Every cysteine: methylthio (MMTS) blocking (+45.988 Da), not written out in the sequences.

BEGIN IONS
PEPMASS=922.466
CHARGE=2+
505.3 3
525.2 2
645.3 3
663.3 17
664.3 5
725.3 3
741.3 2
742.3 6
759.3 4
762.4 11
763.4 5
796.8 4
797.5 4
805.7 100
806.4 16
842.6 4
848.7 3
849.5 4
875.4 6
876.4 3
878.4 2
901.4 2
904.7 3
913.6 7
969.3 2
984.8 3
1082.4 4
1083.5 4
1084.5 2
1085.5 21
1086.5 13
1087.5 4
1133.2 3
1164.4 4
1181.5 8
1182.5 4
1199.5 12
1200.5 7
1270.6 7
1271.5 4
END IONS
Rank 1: FSPNQANPIIVSAGWDK
ID confidence: secure, 99%
Other contenders: none found
PTMs: none
Calculated mass: 1842.9264 Da
Residues whose order the peaks leave open: F1-S2, P3-Q5, P8-I9, S12-A13, G14-K17
Peak assignments: 505.3 y4 | 663.3 y6 | 762.4 y7 | 875.4 y8 | 1085.5 y10 | 1199.5 y11 | 1270.6 y12 | 805.7 y15^2 | 759.3 b7 | 969.3 b9 | 1082.4 b10 | 741.3 b7-H2O | 742.3 b7-NH3 | 1164.4 b11-NH3 | 664.3 y6 isotope | 763.4 y7 isotope | 876.4 y8 isotope | 1083.5 b10 isotope | 1086.5 y10 isotope | 1200.5 y11 isotope | 1271.5 y12 isotope

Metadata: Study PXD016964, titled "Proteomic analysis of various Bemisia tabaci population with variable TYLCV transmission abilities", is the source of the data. Sample organism: Bemisia tabaci. Recorded for this sample: material: whole adult insects; medium: cotton seedlings. Peptides were generated by digestion with trypsin. Measurements were performed with LTQ Orbitrap Velos as the instrument. MS2 resolution: low (0.5 m/z tolerance).